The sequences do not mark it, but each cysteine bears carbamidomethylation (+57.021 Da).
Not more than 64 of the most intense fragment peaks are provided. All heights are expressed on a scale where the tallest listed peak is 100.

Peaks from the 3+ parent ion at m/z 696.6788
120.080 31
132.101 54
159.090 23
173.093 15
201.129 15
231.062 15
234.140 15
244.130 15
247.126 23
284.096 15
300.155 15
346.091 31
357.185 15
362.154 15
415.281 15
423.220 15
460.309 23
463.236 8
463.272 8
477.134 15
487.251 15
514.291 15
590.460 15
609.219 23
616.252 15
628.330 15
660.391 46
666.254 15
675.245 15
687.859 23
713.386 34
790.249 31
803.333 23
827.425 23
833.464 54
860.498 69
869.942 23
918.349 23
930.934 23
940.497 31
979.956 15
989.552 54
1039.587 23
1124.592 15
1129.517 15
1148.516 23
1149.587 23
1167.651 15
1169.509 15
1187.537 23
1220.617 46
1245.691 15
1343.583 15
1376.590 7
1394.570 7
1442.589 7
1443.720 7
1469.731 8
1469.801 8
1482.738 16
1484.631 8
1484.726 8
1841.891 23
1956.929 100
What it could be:
- EKDLQVGGLVKPSEMDDDI (strong)
Molecular formula: C88H146N22O34S | Precursor mass error: +2.5 ppm | Cleavages seen: 8 of 18 | Measured neutral mass: 2087.015 Da | Order not shown by the fragments: E1-V6, P12-D16
Labelled peaks:
m/z 1956.929: b18
m/z 132.101: y1
m/z 713.386: b6
m/z 346.091: internal DDD
m/z 940.497: b9
m/z 1039.587: b10
m/z 247.126: y2
m/z 827.425: b8
m/z 1148.516: y10
m/z 1841.891: b17
m/z 362.154: y3
m/z 1167.651: b11

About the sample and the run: The protease here was trypsin. Spectra from TripleTOF 6600+.